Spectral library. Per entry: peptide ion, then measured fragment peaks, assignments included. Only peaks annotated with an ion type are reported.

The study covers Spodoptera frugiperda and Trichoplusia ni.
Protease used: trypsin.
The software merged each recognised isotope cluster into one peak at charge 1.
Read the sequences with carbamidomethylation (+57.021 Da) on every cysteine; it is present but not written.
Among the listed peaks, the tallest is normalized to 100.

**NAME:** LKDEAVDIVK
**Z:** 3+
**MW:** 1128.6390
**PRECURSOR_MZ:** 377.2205
# m/e	int [%]	annotation
771.390	2.1	b7
573.360	6.1	y5
557.291	10.9	b5
539.286	5.9	b5-H2O
529.297	7.4	a5
486.252	3.1	b4
474.292	29.6	y4
444.208	7.5	int KDEA
359.265	8.4	y3
357.213	5.2	b3
339.205	1.8	b3-H2O
328.186	5.4	int VDI
316.113	9.5	int DEA
246.181	32.0	y2
242.186	6.2	b2
228.170	4.7	y2-H2O
225.159	1.5	b2-NH3
147.113	55.4	y1
130.086	27.0	y1-NH3
129.102	100.0	y1-H2O
$$$$
Conf.: 99%

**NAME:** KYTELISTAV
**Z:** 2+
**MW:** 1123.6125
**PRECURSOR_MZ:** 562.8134
# m/e	int [%]	annotation
936.499	6.2	b8
918.491	12.8	b8-H2O
835.457	5.4	b7
817.446	17.8	b7-H2O
748.424	31.2	b6
730.414	4.7	b6-H2O
720.430	11.9	a6
635.340	100.0	b5
617.328	19.5	b5-H2O
607.346	12.5	a5
522.254	12.5	b4
504.242	5.3	b4-H2O
393.214	5.4	b3
292.166	7.8	b2
189.123	66.5	y2
171.113	7.7	y2-H2O
136.076	35.8	Y immonium
118.087	75.0	y1
$$$$
Conf.: 99%

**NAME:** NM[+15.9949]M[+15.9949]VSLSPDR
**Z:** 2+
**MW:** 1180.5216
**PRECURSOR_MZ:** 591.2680
# m/e	int [%]	annotation
920.450	14.0	y8
856.453	47.3	y8-CH4SO
773.415	58.7	y7
755.405	11.0	y7-H2O
674.347	100.0	y6
656.336	4.2	y6-H2O
587.316	24.9	y5
474.231	37.9	y4
457.203	6.9	y4-NH3
409.121	16.6	b3
392.094	7.5	b3-NH3
387.199	32.4	y3
370.173	16.2	y3-NH3
345.123	12.9	b3-CH4SO
262.085	53.1	b2
245.058	12.1	b2-NH3
198.088	16.6	b2-CH4SO
175.119	85.9	y1
158.092	8.1	y1-NH3
112.087	4.6	R-NH3 immonium
$$$$
Conf.: 99%

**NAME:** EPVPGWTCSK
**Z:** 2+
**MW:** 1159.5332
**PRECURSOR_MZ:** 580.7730
# m/e	int [%]	annotation
835.377	100.0	y7
817.367	2.6	y7-H2O
738.324	36.8	y6
720.311	2.3	y6-H2O
689.268	2.2	int PGWTCS
681.302	14.2	y5
663.288	1.8	y5-H2O
602.238	2.9	int PGWTC
495.223	25.0	y4
477.210	2.7	y4-H2O
442.210	5.5	int PGWT
394.175	20.3	y3
377.148	2.4	y3-NH3
341.161	8.3	int PGW
308.161	3.0	b3-H2O
234.145	8.6	y2
227.103	8.9	b2
216.136	2.7	y2-H2O
209.092	22.1	b2-H2O
199.108	13.5	a2
159.092	11.0	W immonium
147.113	10.6	y1
133.043	2.1	C(cam) immonium
130.086	6.8	y1-NH3
129.102	18.7	y1-H2O
$$$$
Conf.: 99%